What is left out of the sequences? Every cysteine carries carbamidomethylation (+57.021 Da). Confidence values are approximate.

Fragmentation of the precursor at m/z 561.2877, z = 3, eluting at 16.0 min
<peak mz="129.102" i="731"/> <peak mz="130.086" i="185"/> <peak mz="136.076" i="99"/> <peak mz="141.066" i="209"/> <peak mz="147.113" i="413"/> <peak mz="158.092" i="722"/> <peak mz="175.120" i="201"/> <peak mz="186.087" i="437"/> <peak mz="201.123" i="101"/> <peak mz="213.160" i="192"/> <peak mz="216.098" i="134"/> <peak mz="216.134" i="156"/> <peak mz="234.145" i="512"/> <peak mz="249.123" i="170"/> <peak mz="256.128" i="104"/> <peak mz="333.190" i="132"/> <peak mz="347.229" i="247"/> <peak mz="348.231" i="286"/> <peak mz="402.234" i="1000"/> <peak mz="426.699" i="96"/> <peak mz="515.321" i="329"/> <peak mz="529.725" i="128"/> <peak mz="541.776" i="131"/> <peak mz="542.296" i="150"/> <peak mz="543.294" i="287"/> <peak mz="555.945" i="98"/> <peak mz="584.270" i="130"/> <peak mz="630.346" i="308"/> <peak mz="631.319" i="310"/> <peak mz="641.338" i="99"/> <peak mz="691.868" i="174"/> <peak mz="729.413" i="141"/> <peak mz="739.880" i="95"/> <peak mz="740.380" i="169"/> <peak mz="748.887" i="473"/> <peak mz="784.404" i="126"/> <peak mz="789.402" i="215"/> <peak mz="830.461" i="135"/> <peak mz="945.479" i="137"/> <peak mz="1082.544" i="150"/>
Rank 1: NANTAKHDTVDIPASK [very high, 99%]
Chemical formula: C70H116N22O26 | Precursor error: -1.1 ppm | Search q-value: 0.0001 | Residues the ladder does not order: A5-K6, P13-A14
Annotated peaks:
- y1-18, 129.102
- y1-17, 130.086
- y1, 147.113
- a2, 158.092
- b2, 186.087
- int(TV), 201.123
- int(NT), 216.098
- y2-18, 216.134
- y2, 234.145
- int(PAS), 256.128
- y4, 402.234
- b8^2+, 426.699
- y5, 515.321
- y10^2+, 541.776
- b11^2+, 584.270
- y6, 630.346
- y12^2+, 641.338
- y13^2+, 691.868
- y7, 729.413
- y14-18^2+, 739.880
- y14-17^2+, 740.380
- y14^2+, 748.887
- y15^2+, 784.404
- y8, 830.461
- y9, 945.479
- y10, 1082.544

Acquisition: The digestion used trypsin.